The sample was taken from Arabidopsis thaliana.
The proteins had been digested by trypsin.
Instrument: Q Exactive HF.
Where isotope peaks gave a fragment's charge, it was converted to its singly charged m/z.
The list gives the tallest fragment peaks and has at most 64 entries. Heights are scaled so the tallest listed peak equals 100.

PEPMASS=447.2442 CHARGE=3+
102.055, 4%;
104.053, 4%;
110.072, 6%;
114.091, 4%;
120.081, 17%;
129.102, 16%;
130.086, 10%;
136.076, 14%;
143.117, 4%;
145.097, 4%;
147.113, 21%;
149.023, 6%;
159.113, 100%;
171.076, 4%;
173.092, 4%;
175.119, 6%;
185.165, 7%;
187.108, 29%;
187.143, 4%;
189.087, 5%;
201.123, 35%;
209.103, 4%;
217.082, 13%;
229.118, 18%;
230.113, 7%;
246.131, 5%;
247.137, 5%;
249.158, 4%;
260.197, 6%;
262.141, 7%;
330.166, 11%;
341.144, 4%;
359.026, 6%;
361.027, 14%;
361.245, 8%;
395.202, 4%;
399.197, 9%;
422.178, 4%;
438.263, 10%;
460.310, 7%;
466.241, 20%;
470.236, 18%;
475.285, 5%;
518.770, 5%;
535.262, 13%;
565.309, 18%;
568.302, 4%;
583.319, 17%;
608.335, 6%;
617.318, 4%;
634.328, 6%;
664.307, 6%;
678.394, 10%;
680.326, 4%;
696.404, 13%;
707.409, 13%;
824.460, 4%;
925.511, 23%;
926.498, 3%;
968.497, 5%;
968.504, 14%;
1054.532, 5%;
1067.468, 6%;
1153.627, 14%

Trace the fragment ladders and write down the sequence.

The precursor's neutral mass is 1338.711 Da, given m/z 447.2442 and charge 3+.

y fragments, read from the C-terminus, starting with one water and one proton (19.018):
y1 147.113: +128.095 = K
y2 262.141: +115.028 = D
y3 399.197: +137.056 = H
y4 470.236: +71.039 = A
y5 583.319: +113.083 = L/I
y6 696.404: +113.085 = L/I
y7 824.460: +128.056 = Q
y8 925.511: +101.051 = T
y10 1153.627: +228.116 = perhaps D + L/I, or E + V (order unknown)
Remaining mass between the last y ion and MH+: 186.09 = perhaps W, or S + V (order unknown)

That gives (186.09 Da)(228.116 Da)TQLLAHDK; these steps do not settle the rest. Any L could be I.

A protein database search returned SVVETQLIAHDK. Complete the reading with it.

The gap of 186.09 is SV, calculated 186.100.
The gap of 228.116 is VE, calculated 228.111.
Total: 1338.714 Da calculated, 1338.711 Da from the precursor.

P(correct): 0.99
Marked peaks: 147.113 y1; 262.141 y2; 399.197 y3; 470.236 y4; 583.319 y5; 696.404 y6; 824.460 y7; 925.511 y8; 1153.627 y10; 187.108 b2; 129.102 y1-H2O; 130.086 y1-NH3; 565.309 y5-H2O; 678.394 y6-H2O; 518.770 y9-H2O 2+; 568.302 y10-H2O 2+; 159.113 a2; 201.123 int(VE-CO); 209.103 int(AH); 229.118 int(VE); 230.113 int(TQ); 330.166 int(VET); 102.055 immonium E; 110.072 immonium H